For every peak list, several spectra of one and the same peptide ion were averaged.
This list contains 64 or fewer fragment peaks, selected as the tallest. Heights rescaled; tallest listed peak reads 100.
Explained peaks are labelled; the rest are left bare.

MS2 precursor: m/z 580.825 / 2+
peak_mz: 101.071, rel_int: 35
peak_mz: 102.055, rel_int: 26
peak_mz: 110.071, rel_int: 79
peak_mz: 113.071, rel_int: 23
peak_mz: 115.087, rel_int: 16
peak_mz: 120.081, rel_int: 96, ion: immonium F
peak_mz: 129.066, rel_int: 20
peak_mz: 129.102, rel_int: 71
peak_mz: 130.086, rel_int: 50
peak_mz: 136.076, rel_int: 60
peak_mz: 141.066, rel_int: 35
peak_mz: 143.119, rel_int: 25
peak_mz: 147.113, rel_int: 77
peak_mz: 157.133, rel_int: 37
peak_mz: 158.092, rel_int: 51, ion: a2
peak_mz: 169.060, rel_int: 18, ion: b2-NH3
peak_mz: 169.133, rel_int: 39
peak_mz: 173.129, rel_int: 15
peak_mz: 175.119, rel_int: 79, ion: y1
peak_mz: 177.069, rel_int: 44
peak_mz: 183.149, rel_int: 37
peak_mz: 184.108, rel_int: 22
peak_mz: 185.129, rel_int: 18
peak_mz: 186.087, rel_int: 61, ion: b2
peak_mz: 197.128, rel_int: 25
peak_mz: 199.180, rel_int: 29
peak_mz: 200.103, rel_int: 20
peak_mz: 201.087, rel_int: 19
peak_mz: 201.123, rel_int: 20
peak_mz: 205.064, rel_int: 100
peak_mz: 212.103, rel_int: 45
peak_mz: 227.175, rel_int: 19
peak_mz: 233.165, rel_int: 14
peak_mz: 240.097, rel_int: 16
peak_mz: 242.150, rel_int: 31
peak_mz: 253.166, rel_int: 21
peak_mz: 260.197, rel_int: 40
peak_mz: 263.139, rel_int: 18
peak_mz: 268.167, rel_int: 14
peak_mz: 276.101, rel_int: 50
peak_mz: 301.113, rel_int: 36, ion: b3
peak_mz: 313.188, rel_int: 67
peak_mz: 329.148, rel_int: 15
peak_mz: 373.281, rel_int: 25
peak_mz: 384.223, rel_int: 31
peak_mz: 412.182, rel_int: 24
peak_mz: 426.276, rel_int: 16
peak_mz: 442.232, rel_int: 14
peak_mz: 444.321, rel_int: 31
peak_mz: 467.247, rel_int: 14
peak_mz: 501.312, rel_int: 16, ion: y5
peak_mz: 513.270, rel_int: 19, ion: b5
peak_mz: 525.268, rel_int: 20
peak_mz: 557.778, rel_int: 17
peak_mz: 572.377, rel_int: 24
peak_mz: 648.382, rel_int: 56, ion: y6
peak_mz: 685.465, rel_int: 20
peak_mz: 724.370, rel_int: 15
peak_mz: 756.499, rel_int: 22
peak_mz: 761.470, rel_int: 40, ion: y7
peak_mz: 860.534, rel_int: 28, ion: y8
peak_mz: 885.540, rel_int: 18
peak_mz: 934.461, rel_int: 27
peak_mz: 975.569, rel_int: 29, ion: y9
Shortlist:
1. NADVIFAVGVR (confidence 99%)
Monoisotopic mass: 1159.6350 Da; Intensity explained: 25%; Backbone bonds with an ion: 6 of 10; From protein: Acetolactate synthase isozyme 3 large subunit (ilvI, P00893); Protein positions: 272-282; Protein's organism: Escherichia coli; Order not shown by the fragments: N1-A2, A7-V10

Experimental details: Species of origin: Escherichia coli. Fragmentation was carried out by HCD.